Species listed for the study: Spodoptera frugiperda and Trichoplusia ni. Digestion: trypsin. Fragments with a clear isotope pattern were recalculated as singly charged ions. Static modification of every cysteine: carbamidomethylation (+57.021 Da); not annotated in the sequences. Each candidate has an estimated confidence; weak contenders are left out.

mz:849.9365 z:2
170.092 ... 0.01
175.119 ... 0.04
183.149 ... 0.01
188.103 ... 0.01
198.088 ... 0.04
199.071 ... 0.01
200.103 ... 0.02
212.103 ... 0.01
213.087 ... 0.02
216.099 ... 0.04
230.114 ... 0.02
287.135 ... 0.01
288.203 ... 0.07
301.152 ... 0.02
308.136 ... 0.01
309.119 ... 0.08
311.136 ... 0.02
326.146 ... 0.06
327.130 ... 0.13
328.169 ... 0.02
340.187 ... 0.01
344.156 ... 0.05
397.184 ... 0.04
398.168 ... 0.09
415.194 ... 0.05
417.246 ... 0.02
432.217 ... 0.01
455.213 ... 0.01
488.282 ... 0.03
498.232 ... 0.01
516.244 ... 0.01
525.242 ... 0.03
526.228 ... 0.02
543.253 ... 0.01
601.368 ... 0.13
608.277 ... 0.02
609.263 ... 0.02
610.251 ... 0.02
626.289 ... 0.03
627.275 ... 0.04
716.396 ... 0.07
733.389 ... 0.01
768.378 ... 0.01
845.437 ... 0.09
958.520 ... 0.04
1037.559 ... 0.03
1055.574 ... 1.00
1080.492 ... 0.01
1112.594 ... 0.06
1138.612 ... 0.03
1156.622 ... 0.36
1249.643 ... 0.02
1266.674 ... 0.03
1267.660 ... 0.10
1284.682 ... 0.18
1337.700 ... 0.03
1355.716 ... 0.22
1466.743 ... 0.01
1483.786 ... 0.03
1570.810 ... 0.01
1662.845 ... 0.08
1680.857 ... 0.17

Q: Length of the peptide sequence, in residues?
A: 15 residues long.

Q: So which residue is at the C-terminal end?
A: That is arginine (R).

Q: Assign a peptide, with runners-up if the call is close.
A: QSQAQTPIEDLAELR
Conf.: 0.99
Next best: none in contention

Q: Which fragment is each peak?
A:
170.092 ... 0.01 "unassigned"
175.119 ... 0.04 "y1"
183.149 ... 0.01 "unassigned"
188.103 ... 0.01 "a2"
198.088 ... 0.04 "b2-18"
199.071 ... 0.01 "b2-17"
200.103 ... 0.02 "int. QA"
212.103 ... 0.01 "int. QT-18"
213.087 ... 0.02 "unassigned"
216.099 ... 0.04 "b2"
230.114 ... 0.02 "int. QT"
287.135 ... 0.01 "int. SQA"
288.203 ... 0.07 "y2"
301.152 ... 0.02 "int. AQT"
308.136 ... 0.01 "unassigned"
309.119 ... 0.08 "unassigned"
311.136 ... 0.02 "unassigned"
326.146 ... 0.06 "b3-18"
327.130 ... 0.13 "b3-17"
328.169 ... 0.02 "unassigned"
340.187 ... 0.01 "int. PIE"
344.156 ... 0.05 "b3"
397.184 ... 0.04 "b4-18"
398.168 ... 0.09 "b4-17"
415.194 ... 0.05 "b4"
417.246 ... 0.02 "y3"
432.217 ... 0.01 "unassigned"
455.213 ... 0.01 "int. PIED"
488.282 ... 0.03 "y4"
498.232 ... 0.01 "unassigned"
516.244 ... 0.01 "unassigned"
525.242 ... 0.03 "b5-18"
526.228 ... 0.02 "b5-17"
543.253 ... 0.01 "b5"
601.368 ... 0.13 "y5"
608.277 ... 0.02 "unassigned"
609.263 ... 0.02 "unassigned"
610.251 ... 0.02 "unassigned"
626.289 ... 0.03 "b6-18"
627.275 ... 0.04 "b6-17"
716.396 ... 0.07 "y6"
733.389 ... 0.01 "y13-18^2"
768.378 ... 0.01 "unassigned"
845.437 ... 0.09 "y7"
958.520 ... 0.04 "y8"
1037.559 ... 0.03 "y9-18"
1055.574 ... 1.00 "y9"
1080.492 ... 0.01 "b10-18"
1112.594 ... 0.06 "unassigned"
1138.612 ... 0.03 "y10-18"
1156.622 ... 0.36 "y10"
1249.643 ... 0.02 "unassigned"
1266.674 ... 0.03 "y11-18"
1267.660 ... 0.10 "y11-17"
1284.682 ... 0.18 "y11"
1337.700 ... 0.03 "y12-18"
1355.716 ... 0.22 "y12"
1466.743 ... 0.01 "y13-17"
1483.786 ... 0.03 "y13"
1570.810 ... 0.01 "y14"
1662.845 ... 0.08 "unassigned"
1680.857 ... 0.17 "unassigned"

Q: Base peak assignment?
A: The peak at m/z 1055.574 is y9: the last 9 residues (PIEDLAELR), charge 1+.

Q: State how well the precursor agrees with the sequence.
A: A theoretical m/z of 849.9365 puts the error at 0.0 ppm.